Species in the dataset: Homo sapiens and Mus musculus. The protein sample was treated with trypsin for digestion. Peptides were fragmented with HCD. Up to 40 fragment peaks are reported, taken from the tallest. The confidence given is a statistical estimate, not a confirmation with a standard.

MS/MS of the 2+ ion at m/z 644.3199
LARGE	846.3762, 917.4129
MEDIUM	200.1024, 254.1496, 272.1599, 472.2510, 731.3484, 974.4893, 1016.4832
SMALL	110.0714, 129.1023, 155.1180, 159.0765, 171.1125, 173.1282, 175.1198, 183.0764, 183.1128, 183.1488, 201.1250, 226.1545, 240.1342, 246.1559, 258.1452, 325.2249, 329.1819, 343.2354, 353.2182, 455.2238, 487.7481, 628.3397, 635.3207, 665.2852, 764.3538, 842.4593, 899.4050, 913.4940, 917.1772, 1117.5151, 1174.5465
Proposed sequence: LGTVADCGVPEAR
ID confidence: 99%
Precursor error: -2.8 ppm | Bond coverage: 10 of 12 | Source protein: Succinate-semialdehyde dehydrogenase, mitochondrial (Aldh5a1, Q8BWF0) | Neutral mass: 1286.625 Da | Order not fixed by the main ion series: G8-V9, P10-E11
Interpreted peaks: y9 917.4129; y8 846.3762; y7 731.3484; y4 472.2510; b3 272.1599; b3-H2O 254.1496; y10 1016.4832; y6 628.3397; y2 246.1559; internal-TV-CO 173.1282; b2 171.1125; b4-H2O 353.2182; y12 1174.5465; internal-GTV-H2O 240.1342; y4-NH3 455.2238; internal-TV 201.1250; y1 175.1198; internal-GTVA 329.1819; precursor-H2O²⁺ 635.3207; internal-GT 159.0765; internal-GTV 258.1452; y9-H2O 899.4050; internal-TV-H2O 183.1128